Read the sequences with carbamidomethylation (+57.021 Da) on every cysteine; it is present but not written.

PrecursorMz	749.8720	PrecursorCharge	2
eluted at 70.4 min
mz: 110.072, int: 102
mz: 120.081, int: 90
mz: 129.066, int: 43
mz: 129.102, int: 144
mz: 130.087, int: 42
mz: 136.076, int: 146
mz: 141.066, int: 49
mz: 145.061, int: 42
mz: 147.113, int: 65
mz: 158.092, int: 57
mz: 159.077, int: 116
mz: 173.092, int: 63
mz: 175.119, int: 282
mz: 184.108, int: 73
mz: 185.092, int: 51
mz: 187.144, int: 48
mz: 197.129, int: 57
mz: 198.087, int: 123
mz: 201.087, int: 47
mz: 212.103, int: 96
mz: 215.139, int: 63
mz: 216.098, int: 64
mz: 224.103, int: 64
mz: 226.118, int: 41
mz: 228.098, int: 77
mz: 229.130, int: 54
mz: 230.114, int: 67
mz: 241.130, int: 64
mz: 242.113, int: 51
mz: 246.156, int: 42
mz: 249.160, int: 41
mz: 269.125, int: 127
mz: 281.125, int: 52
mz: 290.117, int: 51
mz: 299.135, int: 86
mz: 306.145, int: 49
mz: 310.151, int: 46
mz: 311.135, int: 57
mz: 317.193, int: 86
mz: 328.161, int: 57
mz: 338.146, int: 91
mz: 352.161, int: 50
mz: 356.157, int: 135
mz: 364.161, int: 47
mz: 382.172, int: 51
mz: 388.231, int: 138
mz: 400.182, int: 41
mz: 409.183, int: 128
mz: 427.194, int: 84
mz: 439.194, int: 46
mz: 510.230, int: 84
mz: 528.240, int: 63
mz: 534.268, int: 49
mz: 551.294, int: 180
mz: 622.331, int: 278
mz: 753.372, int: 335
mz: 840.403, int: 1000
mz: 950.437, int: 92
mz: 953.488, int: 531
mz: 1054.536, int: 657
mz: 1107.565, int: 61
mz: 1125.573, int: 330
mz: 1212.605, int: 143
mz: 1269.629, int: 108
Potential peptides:
* AGTGSATLSMAYAAAR 99%
Modifications: none; Molecular formula: C62H103N19O22S; Theoretical neutral mass: 1497.7246 Da; Intensity explained: 76%; Bond coverage: 14 of 15; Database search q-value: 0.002; Measured neutral mass: 1497.729 Da; Stretches of unproven order: A1-G2
What each peak is: {"129.066": "b(2)", "136.076": "Imm-Y", "141.066": "internal GT-H2O", "145.061": "internal GS", "158.092": "y(1)-NH3", "159.077": "internal GT", "173.092": "internal AT", "175.119": "y(1)", "187.144": "internal TL-CO", "197.129": "internal TL-H2O", "198.087": "internal GTG-H2O", "212.103": "b(3)-H2O", "215.139": "internal TL", "216.098": "internal GTG", "229.130": "y(2)-NH3", "230.114": "b(3)", "246.156": "y(2)", "269.125": "b(4)-H2O", "290.117": "internal SMA", "306.145": "internal AYA", "317.193": "y(3)", "356.157": "b(5)-H2O", "388.231": "y(4)", "427.194": "b(6)-H2O", "528.240": "b(7)-H2O", "534.268": "y(5)-NH3", "551.294": "y(5)", "622.331": "y(6)", "753.372": "y(7)", "840.403": "y(8)", "953.488": "y(9)", "1054.536": "y(10)", "1107.565": "y(11)-H2O", "1125.573": "y(11)", "1212.605": "y(12)", "1269.629": "y(13)"}

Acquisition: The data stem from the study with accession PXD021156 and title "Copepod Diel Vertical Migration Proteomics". Conditions of this sample: organism: Pleuromamma xiphias; material: whole body (single copepod); setting: open ocean, subtropical Atlantic, plankton tow. Protein digestion was performed with trypsin. Instrument used: Q Exactive. Fragmentation used: HCD.